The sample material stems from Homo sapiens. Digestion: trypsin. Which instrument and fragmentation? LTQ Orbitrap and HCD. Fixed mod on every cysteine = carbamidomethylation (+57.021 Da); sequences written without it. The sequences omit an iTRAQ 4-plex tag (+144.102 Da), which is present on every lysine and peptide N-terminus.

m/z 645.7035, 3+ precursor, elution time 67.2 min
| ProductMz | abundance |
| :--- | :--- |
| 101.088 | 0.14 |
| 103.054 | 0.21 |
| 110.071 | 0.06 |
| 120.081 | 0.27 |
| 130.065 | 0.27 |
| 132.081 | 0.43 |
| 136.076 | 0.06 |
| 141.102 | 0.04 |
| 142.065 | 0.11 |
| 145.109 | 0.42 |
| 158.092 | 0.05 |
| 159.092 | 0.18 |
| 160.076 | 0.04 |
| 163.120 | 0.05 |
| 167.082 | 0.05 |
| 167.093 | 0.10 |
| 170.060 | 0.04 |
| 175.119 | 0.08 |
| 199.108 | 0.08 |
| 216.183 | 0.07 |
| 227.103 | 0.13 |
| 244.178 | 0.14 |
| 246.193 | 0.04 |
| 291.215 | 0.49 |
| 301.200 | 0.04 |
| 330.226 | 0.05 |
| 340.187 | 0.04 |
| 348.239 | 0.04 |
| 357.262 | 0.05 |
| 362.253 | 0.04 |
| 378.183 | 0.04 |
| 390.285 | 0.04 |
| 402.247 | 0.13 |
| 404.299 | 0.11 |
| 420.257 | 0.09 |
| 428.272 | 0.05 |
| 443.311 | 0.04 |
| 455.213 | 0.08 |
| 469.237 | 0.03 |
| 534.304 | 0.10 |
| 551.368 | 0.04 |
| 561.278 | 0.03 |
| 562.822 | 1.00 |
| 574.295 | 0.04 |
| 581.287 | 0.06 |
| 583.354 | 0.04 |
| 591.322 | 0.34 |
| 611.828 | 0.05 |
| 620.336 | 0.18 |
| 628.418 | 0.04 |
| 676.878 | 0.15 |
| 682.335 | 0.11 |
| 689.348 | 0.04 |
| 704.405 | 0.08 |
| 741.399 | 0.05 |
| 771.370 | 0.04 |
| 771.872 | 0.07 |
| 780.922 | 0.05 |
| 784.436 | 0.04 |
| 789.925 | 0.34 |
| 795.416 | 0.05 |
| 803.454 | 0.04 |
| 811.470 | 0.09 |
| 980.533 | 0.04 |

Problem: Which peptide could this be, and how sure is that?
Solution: VIPELN(+0.98)GKLTGMAFR, 99%

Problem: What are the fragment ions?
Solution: 120.081 (immonium F); 145.109 (tag ion); 158.092 (y1-NH3); 175.119 (y1); 216.183 (a1); 244.178 (b1); 340.187 (internal IPE); 357.262 (b2); 443.311 (internal GKL); 455.213 (internal PELN(+0.98)); 562.822 (y9^2+); 581.287 (y5); 583.354 (b4); 611.828 (y10-NH3^2+); 620.336 (y10^2+); 676.878 (y11^2+); 682.335 (y6); 741.399 (y12^2+); 780.922 (y13-H2O^2+); 784.436 (internal PELN(+0.98)GK); 789.925 (y13^2+); 795.416 (y7); 811.470 (b6)

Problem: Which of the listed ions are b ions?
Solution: b1, b2, b4 and b6.